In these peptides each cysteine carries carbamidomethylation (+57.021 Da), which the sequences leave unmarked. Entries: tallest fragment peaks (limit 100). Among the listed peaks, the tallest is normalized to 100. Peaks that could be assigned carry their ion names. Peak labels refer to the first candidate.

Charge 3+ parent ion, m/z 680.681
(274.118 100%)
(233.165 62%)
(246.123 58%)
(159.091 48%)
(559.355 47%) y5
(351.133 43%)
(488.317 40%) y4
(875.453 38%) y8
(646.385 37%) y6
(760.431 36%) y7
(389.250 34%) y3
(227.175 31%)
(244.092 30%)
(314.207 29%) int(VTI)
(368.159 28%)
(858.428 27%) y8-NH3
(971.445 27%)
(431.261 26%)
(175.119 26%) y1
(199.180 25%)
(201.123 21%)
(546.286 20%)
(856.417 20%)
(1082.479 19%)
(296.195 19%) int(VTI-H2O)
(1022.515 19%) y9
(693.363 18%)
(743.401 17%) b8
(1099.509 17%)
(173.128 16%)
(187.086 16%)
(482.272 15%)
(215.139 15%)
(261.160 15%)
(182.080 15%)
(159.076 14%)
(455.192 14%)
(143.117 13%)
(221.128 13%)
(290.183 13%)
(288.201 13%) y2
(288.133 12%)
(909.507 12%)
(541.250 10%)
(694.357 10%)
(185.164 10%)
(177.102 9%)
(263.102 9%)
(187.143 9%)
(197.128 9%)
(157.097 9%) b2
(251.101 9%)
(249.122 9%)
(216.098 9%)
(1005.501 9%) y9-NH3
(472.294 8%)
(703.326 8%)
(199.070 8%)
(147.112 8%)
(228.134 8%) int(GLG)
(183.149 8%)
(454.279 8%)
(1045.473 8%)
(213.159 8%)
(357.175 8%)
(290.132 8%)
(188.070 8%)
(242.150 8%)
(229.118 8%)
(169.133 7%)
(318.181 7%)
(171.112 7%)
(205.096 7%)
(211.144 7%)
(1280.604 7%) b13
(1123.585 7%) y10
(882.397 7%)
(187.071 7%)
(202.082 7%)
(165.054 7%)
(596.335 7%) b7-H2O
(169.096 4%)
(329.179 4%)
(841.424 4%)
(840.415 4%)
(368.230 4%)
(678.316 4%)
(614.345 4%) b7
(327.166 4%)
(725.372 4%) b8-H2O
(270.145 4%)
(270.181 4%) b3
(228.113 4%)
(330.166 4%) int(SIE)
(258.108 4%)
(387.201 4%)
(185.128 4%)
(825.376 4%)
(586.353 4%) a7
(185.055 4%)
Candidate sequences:
#1 VGLGSSIESSTFDNSAVTIR (confidence 99%)
Mods: none
Elemental formula: C86H142N24O33
Monoisotopic mass: 2039.0171 Da
Matched intensity: 29%
Cleavages seen: 14 of 19
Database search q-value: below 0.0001
Order not fixed by the main ion series: V1-G2, G4-I7

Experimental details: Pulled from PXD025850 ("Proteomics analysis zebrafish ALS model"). The sample was prepared from Danio rerio. Experimental condition: material: whole larvae; time: 6 days post fertilization. The peptides result from digestion with trypsin. Note that the instrument was Q Exactive.